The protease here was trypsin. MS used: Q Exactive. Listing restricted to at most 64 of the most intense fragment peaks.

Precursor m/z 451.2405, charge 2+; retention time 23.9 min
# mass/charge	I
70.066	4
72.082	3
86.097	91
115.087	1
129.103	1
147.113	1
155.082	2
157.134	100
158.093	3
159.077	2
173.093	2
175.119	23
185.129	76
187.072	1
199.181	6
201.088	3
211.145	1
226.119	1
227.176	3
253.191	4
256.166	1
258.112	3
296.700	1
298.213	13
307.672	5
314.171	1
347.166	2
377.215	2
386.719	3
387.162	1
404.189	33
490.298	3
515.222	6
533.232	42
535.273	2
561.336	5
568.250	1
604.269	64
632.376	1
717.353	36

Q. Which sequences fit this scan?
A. ALLAEGGDR (99%)

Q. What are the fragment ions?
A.
* 157.134 = a2
* 86.097 = immonium L/I
* 185.129 = b2
* 604.269 = y6
* 533.232 = y5
* 717.353 = y7
* 404.189 = y4
* 175.119 = y1
* 298.213 = b3
* 199.181 = internal LL-CO
* 515.222 = y5-H2O
* 201.088 = internal AE
* 227.176 = internal LL
* 258.112 = y5-H2O²⁺
* 158.093 = y1-NH3
* 159.077 = internal EG-CO
* 347.166 = y3
* 173.093 = internal AE-CO
* 387.162 = y4-NH3
* 187.072 = internal EG
* 314.171 = internal LAE

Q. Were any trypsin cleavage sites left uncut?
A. It has none.

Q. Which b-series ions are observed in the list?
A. b2 and b3.